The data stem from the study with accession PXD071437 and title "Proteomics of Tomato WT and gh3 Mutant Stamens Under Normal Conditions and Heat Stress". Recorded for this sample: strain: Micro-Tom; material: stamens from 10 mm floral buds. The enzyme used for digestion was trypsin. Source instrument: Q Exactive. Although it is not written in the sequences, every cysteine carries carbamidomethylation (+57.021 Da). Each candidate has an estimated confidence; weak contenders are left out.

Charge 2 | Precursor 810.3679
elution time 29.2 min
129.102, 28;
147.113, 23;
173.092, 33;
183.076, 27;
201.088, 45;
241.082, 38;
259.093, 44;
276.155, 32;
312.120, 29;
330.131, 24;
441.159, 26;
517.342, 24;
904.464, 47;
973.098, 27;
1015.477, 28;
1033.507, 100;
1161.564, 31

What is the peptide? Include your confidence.
EAEEQEEEELKEK (prob. 99%)

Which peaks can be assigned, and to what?
129.102 y1-H2O, 147.113 y1, 173.092 a2, 183.076 b2-H2O, 201.088 b2, 241.082 int. EE-H2O, 259.093 int. EE, 276.155 y2, 312.120 b3-H2O, 330.131 b3, 441.159 b4-H2O, 904.464 y7, 1033.507 y8, 1161.564 y9

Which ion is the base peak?
m/z 1033.507 is identified as y8, representing the last 8 residues (EEEELKEK), charge 1+.

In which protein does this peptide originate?
glutamate synthase (NADH) (LOC101254281, A0A3Q7FKX4), residues 1653 to 1665.